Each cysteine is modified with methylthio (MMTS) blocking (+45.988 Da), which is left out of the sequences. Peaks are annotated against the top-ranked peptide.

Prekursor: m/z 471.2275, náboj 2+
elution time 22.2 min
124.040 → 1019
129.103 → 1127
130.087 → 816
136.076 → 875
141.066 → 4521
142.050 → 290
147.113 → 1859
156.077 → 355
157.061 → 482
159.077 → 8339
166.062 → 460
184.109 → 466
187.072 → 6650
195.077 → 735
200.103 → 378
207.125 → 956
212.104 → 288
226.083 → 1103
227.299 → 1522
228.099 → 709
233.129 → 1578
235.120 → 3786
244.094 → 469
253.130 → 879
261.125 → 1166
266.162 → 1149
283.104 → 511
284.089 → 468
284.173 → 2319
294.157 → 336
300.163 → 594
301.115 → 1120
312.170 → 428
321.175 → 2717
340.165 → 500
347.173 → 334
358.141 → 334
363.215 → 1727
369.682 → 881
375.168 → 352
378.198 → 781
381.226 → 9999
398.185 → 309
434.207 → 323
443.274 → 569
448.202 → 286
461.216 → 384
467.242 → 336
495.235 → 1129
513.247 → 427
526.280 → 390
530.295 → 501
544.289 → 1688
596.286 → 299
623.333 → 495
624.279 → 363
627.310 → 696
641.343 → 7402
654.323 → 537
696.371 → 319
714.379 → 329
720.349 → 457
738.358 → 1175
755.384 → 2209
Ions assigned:
mz,ion
147.113,y1
284.173,y2
381.226,y3
544.289,y4
641.343,y5
321.175,y5^2
755.384,y6
378.198,y6^2
187.072,b2
301.115,b3
129.103,y1-H2O
130.087,y1-NH3
266.162,y2-H2O
363.215,y3-H2O
526.280,y4-H2O
738.358,y6-NH3
369.682,y6-NH3^2
434.207,y7-NH3^2
283.104,b3-H2O
284.089,b3-NH3
159.077,a2
184.109,internal NP-CO
207.125,internal PH-CO
212.104,internal NP
226.083,internal EN-H2O
233.129,internal PY-CO
235.120,internal PH
244.094,internal EN
261.125,internal PY
375.168,internal NPY
398.185,internal YPH
495.235,internal PYPH
136.076,Y immonium
Best candidate: GENPYPHK
Probability: 0.99
Alternatives: none
Mods: none | Theoretical neutral mass: 940.4403 Da | Error: +0.2 ppm | Measured neutral mass: 940.440 Da

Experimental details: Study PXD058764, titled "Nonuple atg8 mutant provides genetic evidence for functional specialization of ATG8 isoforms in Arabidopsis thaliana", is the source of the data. Species sampled: Arabidopsis thaliana. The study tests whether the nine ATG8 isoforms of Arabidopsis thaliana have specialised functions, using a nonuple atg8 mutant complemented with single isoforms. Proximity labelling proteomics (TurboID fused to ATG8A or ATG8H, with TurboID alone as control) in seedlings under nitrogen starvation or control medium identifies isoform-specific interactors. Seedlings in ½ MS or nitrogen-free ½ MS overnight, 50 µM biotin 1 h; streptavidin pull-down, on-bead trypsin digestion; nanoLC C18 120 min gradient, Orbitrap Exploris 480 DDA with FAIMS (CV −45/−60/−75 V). Conditions of this sample: strain: Col-0; material: seedlings, 7-day-old; extract: streptavidin pull-down of biotinylated proteins, on-bead trypsin digest. Protease for the digest: trypsin. Acquisition: HCD on Orbitrap Exploris 480.